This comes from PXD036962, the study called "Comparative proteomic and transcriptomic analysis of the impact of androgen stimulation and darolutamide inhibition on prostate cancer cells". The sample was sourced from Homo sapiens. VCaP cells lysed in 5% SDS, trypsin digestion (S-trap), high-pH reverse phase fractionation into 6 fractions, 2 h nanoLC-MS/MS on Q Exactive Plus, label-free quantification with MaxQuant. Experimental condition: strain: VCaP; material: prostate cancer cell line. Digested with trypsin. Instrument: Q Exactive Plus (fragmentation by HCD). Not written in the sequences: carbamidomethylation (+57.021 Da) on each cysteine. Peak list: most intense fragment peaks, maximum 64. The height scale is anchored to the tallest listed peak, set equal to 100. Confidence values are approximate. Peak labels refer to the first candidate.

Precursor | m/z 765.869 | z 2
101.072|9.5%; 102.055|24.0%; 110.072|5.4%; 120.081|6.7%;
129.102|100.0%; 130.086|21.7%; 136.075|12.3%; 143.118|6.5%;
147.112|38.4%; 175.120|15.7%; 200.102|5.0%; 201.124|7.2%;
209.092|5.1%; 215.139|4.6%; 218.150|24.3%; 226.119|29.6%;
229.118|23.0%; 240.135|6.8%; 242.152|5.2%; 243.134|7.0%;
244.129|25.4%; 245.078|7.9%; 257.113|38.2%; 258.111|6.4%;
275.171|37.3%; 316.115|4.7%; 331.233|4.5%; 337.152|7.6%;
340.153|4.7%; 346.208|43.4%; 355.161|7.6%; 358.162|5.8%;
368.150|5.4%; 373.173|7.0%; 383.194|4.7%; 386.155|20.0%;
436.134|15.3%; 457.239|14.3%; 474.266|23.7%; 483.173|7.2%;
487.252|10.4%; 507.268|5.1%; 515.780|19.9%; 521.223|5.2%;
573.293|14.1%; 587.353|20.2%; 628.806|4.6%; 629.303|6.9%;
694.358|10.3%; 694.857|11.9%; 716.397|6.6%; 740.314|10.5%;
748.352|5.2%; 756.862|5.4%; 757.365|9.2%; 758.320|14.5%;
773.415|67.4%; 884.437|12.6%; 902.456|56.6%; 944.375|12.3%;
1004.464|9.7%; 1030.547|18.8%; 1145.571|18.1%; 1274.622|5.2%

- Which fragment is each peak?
  147.112 (y1); 218.150 (y2); 275.171 (y3); 346.208 (y4); 474.266 (y5); 587.353 (y6); 716.397 (y7); 773.415 (y8); 902.456 (y9); 1030.547 (y10); 515.780 (y10++); 1145.571 (y11); 573.293 (y11++); 1274.622 (y12); 694.358 (y13++); 257.113 (b2); 386.155 (b3); 758.320 (b6); 944.375 (b8); 129.102 (y1-H2O); 130.086 (y1-NH3); 201.124 (y2-NH3); 457.239 (y5-NH3); 507.268 (y10-NH3++); 628.806 (y12-H2O++); 629.303 (y12-NH3++); 483.173 (b4-H2O); 740.314 (b6-H2O); 229.118 (a2); 358.162 (a3); 756.862 (p-H2O++); 200.102 (QA internal); 215.139 (LE-CO internal); 242.152 (IQ internal); 243.134 (LE internal); 244.129 (DK internal); 245.078 (ED internal); 316.115 (EGE internal); 355.161 (EDK-H2O internal); 373.173 (EDK internal); 101.072 (imm Q); 102.055 (imm E); 694.857 (y13++ M+1); 757.365 (p-H2O++ M+1)

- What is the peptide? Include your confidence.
  [Formyl]-DLEDKEGEIQAGAK (fairly confident, 90%)

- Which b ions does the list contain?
  b2, b3, b6 and b8.

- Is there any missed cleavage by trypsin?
  The count is 1, after K5.

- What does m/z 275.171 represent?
  You are looking at y3 at m/z 275.171, which corresponds to the last 3 residues (GAK), charge 1+.